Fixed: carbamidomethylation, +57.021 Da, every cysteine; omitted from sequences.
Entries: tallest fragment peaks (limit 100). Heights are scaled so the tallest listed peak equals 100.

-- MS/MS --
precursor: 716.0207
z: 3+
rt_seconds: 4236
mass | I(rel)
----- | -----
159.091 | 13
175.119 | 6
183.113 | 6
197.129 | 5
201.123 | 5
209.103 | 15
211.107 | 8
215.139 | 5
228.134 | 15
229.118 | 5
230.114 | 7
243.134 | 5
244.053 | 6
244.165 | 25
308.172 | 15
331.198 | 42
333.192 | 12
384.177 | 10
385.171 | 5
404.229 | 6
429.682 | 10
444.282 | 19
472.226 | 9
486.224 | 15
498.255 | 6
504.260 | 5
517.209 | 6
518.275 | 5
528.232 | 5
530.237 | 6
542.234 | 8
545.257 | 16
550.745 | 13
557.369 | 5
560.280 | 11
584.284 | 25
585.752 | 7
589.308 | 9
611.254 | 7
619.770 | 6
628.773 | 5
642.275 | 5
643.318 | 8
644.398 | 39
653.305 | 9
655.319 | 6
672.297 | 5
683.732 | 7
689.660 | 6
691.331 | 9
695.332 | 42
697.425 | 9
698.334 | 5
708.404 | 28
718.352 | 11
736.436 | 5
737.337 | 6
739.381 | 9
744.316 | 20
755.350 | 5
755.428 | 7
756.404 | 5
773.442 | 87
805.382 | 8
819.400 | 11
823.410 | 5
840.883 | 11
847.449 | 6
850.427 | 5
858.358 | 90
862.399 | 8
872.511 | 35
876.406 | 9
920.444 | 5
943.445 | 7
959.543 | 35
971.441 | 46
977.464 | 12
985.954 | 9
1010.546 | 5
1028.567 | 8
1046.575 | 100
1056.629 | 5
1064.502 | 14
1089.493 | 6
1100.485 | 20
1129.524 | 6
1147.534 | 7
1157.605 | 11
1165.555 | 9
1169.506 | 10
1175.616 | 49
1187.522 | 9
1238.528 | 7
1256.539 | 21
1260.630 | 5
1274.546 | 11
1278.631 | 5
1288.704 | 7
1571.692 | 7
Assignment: AHVFECNLESSVESIISPK (99%)
Mods: only the fixed ones | Error: -0.4 ppm | Explained intensity: 64% | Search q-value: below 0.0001 | Protein's organism: Homo sapiens | Precursor neutral mass: 2145.040 Da
Peak labels: 244.165 [y2 +PK], 331.198 [y3 +S], 444.282 [y4 +I], 557.369 [y5 +I], 644.398 [y6 +S], 773.442 [y7 +E], 872.511 [y8 +V], 959.543 [y9 +S], 1046.575 [y10 +S], 1175.616 [y11 +E], 1288.704 [y12 +L], 209.103 [b2 +AH], 308.172 [b3 +V], 584.284 [b5 +FE], 744.316 [b6 +C], 858.358 [b7 +N], 429.682 [b7(2+)], 971.441 [b8 +L], 486.224 [b8(2+)], 1100.485 [b9 +E], 550.745 [b9(2+)], 1187.522 [b10 +S], 1274.546 [b11 +S], 755.428 [y7-H2O], 1028.567 [y10-H2O], 1157.605 [y11-H2O], 542.234 [b9-NH3(2+)], 1169.506 [b10-H2O], 585.752 [b10-NH3(2+)], 1256.539 [b11-H2O], 628.773 [b11-H2O(2+)], 1571.692 [b14-H2O], 943.445 [b17-NH3(2+)], 183.113 [internal SI-H2O], 201.123 [internal SI], 211.107 [internal VE-H2O], 215.139 [internal LE-CO], 228.134 [internal NL], 229.118 [internal VE], 243.134 [internal LE], 517.209 [internal ECNL]

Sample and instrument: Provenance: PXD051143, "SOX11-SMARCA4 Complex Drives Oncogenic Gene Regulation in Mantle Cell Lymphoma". The analysed material came from Homo sapiens. Conditions of this sample: strain: JVM2; material: nuclear protein extract; genotype: BioID2-SOX11 fusion; treatment: doxycycline 0.1 ug/mL and biotin 50 uM; time: 24 h; extract: streptavidin pull-down of biotinylated proteins. The proteins underwent trypsin digestion. MS/MS on Orbitrap Fusion Lumos, fragmentation by HCD.